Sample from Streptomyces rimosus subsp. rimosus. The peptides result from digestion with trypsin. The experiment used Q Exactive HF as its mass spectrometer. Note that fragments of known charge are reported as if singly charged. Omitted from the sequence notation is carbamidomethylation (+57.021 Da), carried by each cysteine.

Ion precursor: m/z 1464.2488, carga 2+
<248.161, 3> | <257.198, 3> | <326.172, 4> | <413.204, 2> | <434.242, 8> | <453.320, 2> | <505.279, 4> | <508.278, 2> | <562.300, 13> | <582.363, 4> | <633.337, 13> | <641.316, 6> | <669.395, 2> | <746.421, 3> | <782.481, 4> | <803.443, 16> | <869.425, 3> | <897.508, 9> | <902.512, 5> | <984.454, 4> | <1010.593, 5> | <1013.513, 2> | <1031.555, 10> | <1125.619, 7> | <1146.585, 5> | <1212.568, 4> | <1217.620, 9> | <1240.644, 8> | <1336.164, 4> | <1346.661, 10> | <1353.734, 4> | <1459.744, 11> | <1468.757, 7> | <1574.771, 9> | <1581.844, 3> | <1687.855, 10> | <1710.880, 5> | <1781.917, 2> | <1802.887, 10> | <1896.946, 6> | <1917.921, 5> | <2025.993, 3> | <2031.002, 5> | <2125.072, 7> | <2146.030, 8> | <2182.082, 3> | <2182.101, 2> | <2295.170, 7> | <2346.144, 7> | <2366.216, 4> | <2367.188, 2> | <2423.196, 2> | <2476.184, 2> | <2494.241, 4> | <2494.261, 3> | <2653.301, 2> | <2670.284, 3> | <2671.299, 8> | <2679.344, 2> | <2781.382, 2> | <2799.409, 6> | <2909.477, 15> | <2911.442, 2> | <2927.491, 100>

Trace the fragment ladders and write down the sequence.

The precursor's neutral mass is 2926.483 Da, given m/z 1464.2488 and charge 2+.

Beginning at water plus a proton (19.018), read the y ions from the C-terminus:
y2 248.161: +229.143 = a gap (could be K + T, in either order)
y3 434.242: +186.081 = W
y4 505.279: +71.037 = A
y5 562.300: +57.021 = G
y6 633.337: +71.037 = A
y7 746.421: +113.084 = L/I
y8 803.443: +57.022 = G
y9 902.512: +99.069 = V
y10 1031.555: +129.043 = E
y11 1146.585: +115.030 = D
y12 1217.620: +71.035 = A
y13 1346.661: +129.041 = E
y14 1459.744: +113.083 = L/I
y15 1574.771: +115.027 = D
y16 1687.855: +113.084 = L/I
y17 1802.887: +115.032 = D
y18 1917.921: +115.034 = D
y19 2031.002: +113.081 = L/I
y20 2146.030: +115.028 = D
y22 2346.144: +200.114 = a gap (could be L/I + S, or T + V, in either order)
y ion 2671.299: +325.155 = a gap of unknown composition
y ion 2799.409: +128.110 = K
MH+ minus the last y ion: 128.08 = K

The b series goes from the N-terminus, and its starting value is a proton (1.007):
b2 257.198: +256.191 = a gap consistent with K + K
b4 453.320: +196.122 = a gap (could be P + V, in either order)
b5 582.363: +129.043 = E
b6 669.395: +87.032 = S
b7 782.481: +113.086 = L/I
b8 897.508: +115.027 = D
b9 1010.593: +113.085 = L/I
b10 1125.619: +115.026 = D
b11 1240.644: +115.025 = D
b12 1353.734: +113.090 = L/I
b13 1468.757: +115.023 = D
b14 1581.844: +113.087 = L/I
b15 1710.880: +129.036 = E
b16 1781.917: +71.037 = A
b17 1896.946: +115.029 = D
b18 2025.993: +129.047 = E
b19 2125.072: +99.079 = V
b20 2182.082: +57.010 = G
b21 2295.170: +113.088 = L/I
b22 2366.216: +71.046 = A
b ion 2494.261: +128.045 = a gap (could be Q, or A + G, in either order)
b ion 2781.382: +287.121 = a gap (could be T + W, in either order)
Subtract the last b ion from the whole peptide (MH+, less water): 128.10 = K

From b 2781.382, y 248.161 and the neutral mass: 101.05 = T

The steps fix KK[196.122 Da]ESLDLDDLDLEADEVGLAGAWTK, where a mass stands for residues that they leave open. L stands for leucine or isoleucine, which have the same mass.

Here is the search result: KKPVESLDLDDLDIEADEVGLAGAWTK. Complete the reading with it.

Gap 196.122 -> PV (196.121)
Peptide mass: 2926.481 Da (calculated).

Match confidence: 0.99
Ion assignments: y2 248.161; b2 257.198; internal PVE 326.172; internal PVES 413.204; y3 434.242; b4 453.320; y4 505.279; y5 562.300; b5 582.363; y6 633.337; internal PVESLD 641.316; b6 669.395; y7 746.421; b7 782.481; y8 803.443; b8 897.508; y9 902.512; b9 1010.593; y10 1031.555; b10 1125.619; y11 1146.585; y12 1217.620; b11 1240.644; y25 2+ 1336.164; y13 1346.661; b12 1353.734; y14 1459.744; b13 1468.757; y15 1574.771; b14 1581.844; y16 1687.855; b15 1710.880; b16 1781.917; y17 1802.887; b17 1896.946; y18 1917.921; b18 2025.993; y19 2031.002; b19 2125.072; y20 2146.030; b20 2182.082; b21 2295.170; y22 2346.144; b22 2366.216; b24 2494.261; y25-H2O 2653.301; y25 2671.299; b26 2781.382; y26 2799.409; precursor 2927.491